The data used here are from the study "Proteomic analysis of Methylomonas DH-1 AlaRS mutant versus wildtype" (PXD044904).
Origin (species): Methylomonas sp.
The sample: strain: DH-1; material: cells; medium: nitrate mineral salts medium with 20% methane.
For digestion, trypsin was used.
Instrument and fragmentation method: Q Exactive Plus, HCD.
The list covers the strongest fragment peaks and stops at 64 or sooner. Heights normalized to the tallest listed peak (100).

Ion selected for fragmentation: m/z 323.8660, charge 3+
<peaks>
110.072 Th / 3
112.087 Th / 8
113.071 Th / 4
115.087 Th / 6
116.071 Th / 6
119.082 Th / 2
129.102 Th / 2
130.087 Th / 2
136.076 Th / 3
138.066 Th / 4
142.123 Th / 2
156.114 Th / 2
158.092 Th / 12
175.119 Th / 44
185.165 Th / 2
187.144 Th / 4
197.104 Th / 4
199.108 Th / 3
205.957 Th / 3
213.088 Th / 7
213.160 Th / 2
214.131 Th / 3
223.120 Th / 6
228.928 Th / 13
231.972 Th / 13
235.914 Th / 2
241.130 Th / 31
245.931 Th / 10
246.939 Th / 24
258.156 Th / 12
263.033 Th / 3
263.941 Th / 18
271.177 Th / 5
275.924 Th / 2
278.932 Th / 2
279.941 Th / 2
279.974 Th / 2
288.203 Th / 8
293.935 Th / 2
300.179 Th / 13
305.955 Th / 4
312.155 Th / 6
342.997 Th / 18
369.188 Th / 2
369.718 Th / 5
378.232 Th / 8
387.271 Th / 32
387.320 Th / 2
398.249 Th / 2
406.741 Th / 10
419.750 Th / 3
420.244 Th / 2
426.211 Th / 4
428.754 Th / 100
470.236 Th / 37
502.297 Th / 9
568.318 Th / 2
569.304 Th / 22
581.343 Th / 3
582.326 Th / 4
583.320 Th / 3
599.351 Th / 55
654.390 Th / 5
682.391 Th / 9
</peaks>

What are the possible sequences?
ITRPDVLR - 99%

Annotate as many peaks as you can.
175.119  y1
288.203  y2
387.271  y3
502.297  y4
599.351  y5
300.179  y5^2
378.232  y6^2
428.754  y7^2
583.320  b5
682.391  b6
158.092  y1-NH3
271.177  y2-NH3
581.343  y5-H2O
582.326  y5-NH3
369.718  y6-NH3^2
419.750  y7-H2O^2
420.244  y7-NH3^2
187.144  a2
654.390  a6
185.165  int(VL-CO)
213.088  int(PD)
213.160  int(VL)
258.156  int(TR)
312.155  int(PDV)
369.188  int(RPD)
470.236  int(TRPD)
112.087  Imm-R-NH3

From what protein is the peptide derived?
TetR family transcriptional regulator (A1332_22405, A0A177LTD7, Methylomonas methanica), residues 98 to 105; number of other genes with the same peptide: 2.

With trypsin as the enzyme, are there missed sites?
There are none.

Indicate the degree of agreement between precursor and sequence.
The expected m/z is 323.8662, making the error -0.6 ppm.